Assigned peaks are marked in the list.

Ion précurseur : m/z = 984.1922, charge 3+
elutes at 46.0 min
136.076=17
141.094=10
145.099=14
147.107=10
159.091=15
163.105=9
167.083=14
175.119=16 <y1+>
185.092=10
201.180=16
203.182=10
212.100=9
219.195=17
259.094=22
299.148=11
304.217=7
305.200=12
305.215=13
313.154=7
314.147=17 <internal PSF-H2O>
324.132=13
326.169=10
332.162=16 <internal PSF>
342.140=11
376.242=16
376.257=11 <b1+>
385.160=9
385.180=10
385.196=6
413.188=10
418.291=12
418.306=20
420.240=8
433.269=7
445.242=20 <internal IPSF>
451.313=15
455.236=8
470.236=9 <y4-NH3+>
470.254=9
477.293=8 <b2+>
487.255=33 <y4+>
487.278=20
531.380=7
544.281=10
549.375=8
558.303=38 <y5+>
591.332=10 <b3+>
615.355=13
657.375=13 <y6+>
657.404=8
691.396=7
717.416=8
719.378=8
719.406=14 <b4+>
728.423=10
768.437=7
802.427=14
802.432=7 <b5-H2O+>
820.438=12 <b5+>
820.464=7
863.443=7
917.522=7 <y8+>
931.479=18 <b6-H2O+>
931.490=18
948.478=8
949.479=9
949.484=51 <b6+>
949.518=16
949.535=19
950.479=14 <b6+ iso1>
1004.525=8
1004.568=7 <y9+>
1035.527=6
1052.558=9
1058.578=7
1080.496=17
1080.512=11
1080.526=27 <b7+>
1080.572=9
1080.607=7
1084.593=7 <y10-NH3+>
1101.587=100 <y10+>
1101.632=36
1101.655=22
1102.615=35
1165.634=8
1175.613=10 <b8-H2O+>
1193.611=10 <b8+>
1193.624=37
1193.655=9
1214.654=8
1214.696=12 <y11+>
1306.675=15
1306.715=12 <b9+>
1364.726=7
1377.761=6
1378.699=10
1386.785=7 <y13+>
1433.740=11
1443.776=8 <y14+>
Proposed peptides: {"(itraq8)-ATNQTEMLIGGSGTAIPSFLVAPNTR": 0.99}
Calculated mass: 2949.5537 Da | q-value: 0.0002 | Source protein: ribose-phosphate diphosphokinase (Ahy_A02g009996, A0A445EIR7) | Protein's organism: Arachis hypogaea | Order not fixed by the main ion series: G10-S12, T14-A15, F19-L20, P23-T25

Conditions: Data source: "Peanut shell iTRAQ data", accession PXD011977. Taxon: Arachis hypogaea. Experimental condition: run type: fraction series; material: shell; extract: high-pH reversed-phase peptide fraction; itraq channels: mixed treatment conditions. The peptides result from digestion with trypsin. Acquired on TripleTOF 5600.